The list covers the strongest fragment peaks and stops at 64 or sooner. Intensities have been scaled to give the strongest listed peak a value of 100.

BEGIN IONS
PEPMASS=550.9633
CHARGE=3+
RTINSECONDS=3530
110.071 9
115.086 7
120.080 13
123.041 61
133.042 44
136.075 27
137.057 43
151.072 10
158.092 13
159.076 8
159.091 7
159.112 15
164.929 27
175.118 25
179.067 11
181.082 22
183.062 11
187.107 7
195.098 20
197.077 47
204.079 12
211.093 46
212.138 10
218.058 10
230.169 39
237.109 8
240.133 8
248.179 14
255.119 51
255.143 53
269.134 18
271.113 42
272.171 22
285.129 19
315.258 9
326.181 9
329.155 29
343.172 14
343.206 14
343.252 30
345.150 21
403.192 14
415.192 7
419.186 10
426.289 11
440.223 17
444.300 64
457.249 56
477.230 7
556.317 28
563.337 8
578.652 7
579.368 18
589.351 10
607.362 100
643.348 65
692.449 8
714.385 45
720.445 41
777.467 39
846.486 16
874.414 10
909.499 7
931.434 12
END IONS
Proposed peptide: (+229.16)-LTYLGC(+57.02)ASVNAPR [firm]
Chemical formula: C69[13C]4H120N19[15N]O21S
Monoisotopic mass: 1649.8762 Da
Matched intensity: 56%
Bonds covered: 12 of 12
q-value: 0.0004
Protein match: Rab GTPase-activating protein 1 (Rabgap1, A2AWA9)
Taxon: Mus musculus
Neutral mass: 1649.868 Da
Order not fixed by the main ion series: none
Ion assignments:
mz,ion
133.042,imm. C(cam)
136.075,imm. Y
158.092,y1-NH3
159.076,int(AS)
159.112,int(SV-CO)
175.118,y1
187.107,int(SV)
218.058,int(GC(+57.02))
230.169,cleaved tag
255.143,y2-NH3
272.171,y2
315.258,a1
326.181,y3-NH3
343.206,y3
343.252,b1
426.289,b2-H2O
440.223,y4-NH3
444.300,b2
457.249,y4
556.317,y5
579.368,a3
589.351,b3-H2O
607.362,b3
643.348,y6
692.449,a4
714.385,y7
720.445,b4
777.467,b5
874.414,y8
931.434,y9

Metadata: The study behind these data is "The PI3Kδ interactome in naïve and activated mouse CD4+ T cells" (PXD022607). In terms of species, the sample is from Mus musculus. Experimental condition: material: CD4+ T cell blasts; extract: streptavidin affinity purification; mixed: p110δ-AviTag vs control pull-down, unstimulated vs TCR-stimulated. Protein cleavage by trypsin. Spectra from Q Exactive Plus, fragmentation method HCD.